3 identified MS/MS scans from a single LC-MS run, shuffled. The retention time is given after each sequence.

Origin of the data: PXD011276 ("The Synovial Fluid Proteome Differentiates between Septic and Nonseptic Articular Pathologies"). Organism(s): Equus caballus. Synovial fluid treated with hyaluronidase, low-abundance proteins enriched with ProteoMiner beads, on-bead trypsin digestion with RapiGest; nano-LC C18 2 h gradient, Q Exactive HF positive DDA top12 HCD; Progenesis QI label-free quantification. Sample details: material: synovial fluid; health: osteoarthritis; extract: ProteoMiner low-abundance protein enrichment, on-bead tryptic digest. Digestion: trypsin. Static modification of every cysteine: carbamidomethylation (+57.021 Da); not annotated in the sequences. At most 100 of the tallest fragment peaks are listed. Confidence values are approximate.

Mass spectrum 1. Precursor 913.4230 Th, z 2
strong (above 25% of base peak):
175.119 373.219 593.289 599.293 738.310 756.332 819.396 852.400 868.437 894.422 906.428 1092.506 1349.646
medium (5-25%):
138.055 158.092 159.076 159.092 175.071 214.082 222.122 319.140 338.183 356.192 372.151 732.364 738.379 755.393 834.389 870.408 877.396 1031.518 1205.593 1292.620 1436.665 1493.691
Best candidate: SSGTGSGSIWSSGSSQPTR (confident)
What each peak is: 1092.506 is y(10); 906.428 is y(9); 373.219 is y(3); 819.396 is y(8); 1349.646 is y(13); 175.119 is y(1); 1205.593 is y(11); 732.364 is y(7); 214.082 is b(3)-H2O; 356.192 is y(3)-NH3; 1292.620 is y(12); 159.076 is int(GT); 1493.691 is y(15); 1436.665 is y(14); 175.071 is b(2); 372.151 is b(5)-H2O; 158.092 is y(1)-NH3; 159.092 is immonium W
Elution time: 29.1 minutes

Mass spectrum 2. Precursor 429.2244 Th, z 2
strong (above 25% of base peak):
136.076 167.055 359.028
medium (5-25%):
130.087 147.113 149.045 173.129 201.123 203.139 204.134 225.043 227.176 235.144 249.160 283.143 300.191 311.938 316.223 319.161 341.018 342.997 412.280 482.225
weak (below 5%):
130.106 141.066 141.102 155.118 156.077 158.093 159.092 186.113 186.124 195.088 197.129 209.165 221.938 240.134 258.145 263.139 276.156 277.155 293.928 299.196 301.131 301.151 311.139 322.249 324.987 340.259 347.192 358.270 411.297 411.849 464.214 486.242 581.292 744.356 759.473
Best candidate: IYVYN[Deamidated]GK (confident)
What each peak is: 136.076 is immonium Y; 204.134 is y(2); 319.161 is y(3); 249.160 is a(2); 147.113 is y(1); 482.225 is y(4); 130.087 is y(1)-NH3; 301.151 is y(3)-H2O; 277.155 is b(2); 464.214 is y(4)-H2O; 186.124 is y(2)-H2O; 581.292 is y(5); 744.356 is y(6)
Elution time: 26.7 minutes

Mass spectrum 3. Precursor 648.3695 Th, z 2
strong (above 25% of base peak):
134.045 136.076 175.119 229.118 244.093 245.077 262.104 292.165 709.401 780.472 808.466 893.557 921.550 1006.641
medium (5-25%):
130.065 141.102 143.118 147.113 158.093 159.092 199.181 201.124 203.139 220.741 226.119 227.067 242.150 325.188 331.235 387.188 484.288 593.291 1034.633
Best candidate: VEVRPQVLIQD (confident)
What each peak is: 244.093 is y(2)-H2O; 245.077 is y(2)-NH3; 921.550 is b(8); 808.466 is b(7); 893.557 is a(8); 1006.641 is a(9); 134.045 is y(1); 262.104 is y(2); 780.472 is a(7); 709.401 is b(6); 229.118 is b(2); 1034.633 is b(9); 242.150 is int(IQ); 201.124 is a(2); 484.288 is b(4); 226.119 is int(PQ); 325.188 is int(PQV)
Elution time: 40.1 minutes